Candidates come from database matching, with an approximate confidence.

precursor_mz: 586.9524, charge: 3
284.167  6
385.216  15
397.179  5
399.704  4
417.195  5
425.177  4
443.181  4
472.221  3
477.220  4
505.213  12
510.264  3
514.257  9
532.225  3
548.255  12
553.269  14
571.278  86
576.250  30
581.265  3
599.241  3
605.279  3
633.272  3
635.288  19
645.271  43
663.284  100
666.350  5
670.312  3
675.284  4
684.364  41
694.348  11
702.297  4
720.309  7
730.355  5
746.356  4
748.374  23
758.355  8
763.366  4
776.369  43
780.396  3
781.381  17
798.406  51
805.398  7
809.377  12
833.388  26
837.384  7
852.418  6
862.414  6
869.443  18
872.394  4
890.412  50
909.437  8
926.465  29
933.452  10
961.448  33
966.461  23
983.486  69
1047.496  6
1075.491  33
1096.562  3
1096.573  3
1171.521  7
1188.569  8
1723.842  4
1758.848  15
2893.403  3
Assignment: SRC[+57.0215]TASLGGANLGETHK, probability 99%
Calculated monoisotopic mass: 1757.8479 Da
Explained intensity: 90%
Bonds covered: 13 of 16
Protein match: CUB and zona pellucida-like domain-containing protein 1 (Cuzd1, P70412)
Measured neutral mass: 1757.835 Da
Assignments: y2 = 284.17 | y3 = 385.22 | y7(2+) = 399.70 | b8(2+) = 417.20 | internal-GETH = 425.18 | b10-18(2+) = 472.22 | a4 = 477.22 | b4 = 505.21 | y4 = 514.26 | a5 = 548.26 | y5-18 = 553.27 | y5 = 571.28 | b5 = 576.25 | a6 = 635.29 | b6-18 = 645.27 | b6 = 663.28 | y6-18 = 666.35 | y6 = 684.36 | a7 = 748.37 | y15(2+) = 758.36 | b7 = 776.37 | y7-18 = 780.40 | y7-17 = 781.38 | y7 = 798.41 | a8 = 805.40 | b8 = 833.39 | y8-17 = 852.42 | a9 = 862.41 | y8 = 869.44 | b9-18 = 872.39 | b9 = 890.41 | y9-17 = 909.44 | y9 = 926.47 | a10 = 933.45 | b10 = 961.45 | y10-17 = 966.46 | y10 = 983.49 | a11 = 1047.50 | b11 = 1075.49 | y11 = 1096.57 | b12 = 1188.57 | prec = 1758.85

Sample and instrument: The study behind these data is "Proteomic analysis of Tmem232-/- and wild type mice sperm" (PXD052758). The sample was prepared from Mus musculus. The sample: material: sperm from caudal epididymis; time: 8 weeks old; multiplexed genotypes: Tmem232 knockout and wild type. The enzyme used for digestion was trypsin. The instrument in this experiment was timsTOF Pro. Note that fragments of known charge are reported as if singly charged.